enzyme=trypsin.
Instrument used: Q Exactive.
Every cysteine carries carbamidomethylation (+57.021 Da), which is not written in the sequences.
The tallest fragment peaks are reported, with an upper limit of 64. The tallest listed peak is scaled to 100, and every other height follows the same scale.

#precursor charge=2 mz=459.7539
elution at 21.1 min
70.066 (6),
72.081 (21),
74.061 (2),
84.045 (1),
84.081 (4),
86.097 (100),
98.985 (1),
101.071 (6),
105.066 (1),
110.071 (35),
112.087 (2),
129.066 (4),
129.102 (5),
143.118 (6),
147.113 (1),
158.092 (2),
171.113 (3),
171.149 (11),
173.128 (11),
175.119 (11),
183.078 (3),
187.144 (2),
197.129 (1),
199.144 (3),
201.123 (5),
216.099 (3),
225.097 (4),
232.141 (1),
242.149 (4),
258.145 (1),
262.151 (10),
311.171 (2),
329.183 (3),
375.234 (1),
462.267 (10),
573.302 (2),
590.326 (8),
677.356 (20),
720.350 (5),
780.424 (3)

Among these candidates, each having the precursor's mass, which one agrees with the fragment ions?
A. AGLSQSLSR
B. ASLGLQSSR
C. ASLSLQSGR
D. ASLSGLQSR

(A)

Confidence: confident
Explained peaks:
Imm-L/I: 86.097
y_6: 677.356
y_1: 175.119
internal LS-CO: 173.128
y_4: 462.267
y_2: 262.151
y_5: 590.326
internal GL-CO: 143.118
a_2: 101.071
internal LS: 201.123
b_3: 242.149
b_2: 129.066
internal SQ: 216.099
internal GL: 171.113
b_4: 329.183
y_5-NH3: 573.302
Imm-R-NH3: 112.087
b_4-H2O: 311.171
y_1-NH3: 158.092
Imm-Q-NH3: 84.045
internal GLS: 258.145
y_3: 375.234